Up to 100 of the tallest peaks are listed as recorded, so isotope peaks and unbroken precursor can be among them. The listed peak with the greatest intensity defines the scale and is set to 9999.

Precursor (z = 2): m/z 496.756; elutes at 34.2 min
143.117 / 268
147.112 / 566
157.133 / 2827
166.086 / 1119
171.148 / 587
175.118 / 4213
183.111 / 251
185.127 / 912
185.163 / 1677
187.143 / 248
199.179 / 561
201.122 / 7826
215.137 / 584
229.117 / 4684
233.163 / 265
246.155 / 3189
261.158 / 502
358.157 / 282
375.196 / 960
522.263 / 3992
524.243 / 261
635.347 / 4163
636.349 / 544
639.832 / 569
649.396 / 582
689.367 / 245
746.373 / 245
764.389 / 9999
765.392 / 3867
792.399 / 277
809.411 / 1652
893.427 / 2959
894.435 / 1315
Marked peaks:
- y1 +R, 175.118
- y2 +A, 246.155
- y3 +E, 375.196
- y4 +F, 522.263
- y5 +L, 635.347
- y6 +E, 764.389
- y7 +Q(deam), 893.427
- b2 +VQ(deam), 229.117
- b3 +E, 358.157
- y6-H2O, 746.373
- a2, 201.122
- internal LF-CO, 233.163
- internal LF, 261.158
- y5 iso1, 636.349
- y6 iso1, 765.392
- y7 iso1, 894.435
Suggested sequence: VQ(deam)ELFEAR, 0.99
Formula: C44H69N11O15 | Calculated monoisotopic mass: 991.4975 Da | Intensity explained: 79% | Order not shown by the fragments: none

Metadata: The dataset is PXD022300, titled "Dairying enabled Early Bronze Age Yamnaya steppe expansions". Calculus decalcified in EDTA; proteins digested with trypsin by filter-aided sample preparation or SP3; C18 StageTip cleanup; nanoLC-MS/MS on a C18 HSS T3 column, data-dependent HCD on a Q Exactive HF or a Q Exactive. Recorded for this sample: organism: Homo sapiens; material: dental calculus (ancient). Cleavage enzyme: trypsin. Data acquired on Q Exactive HF.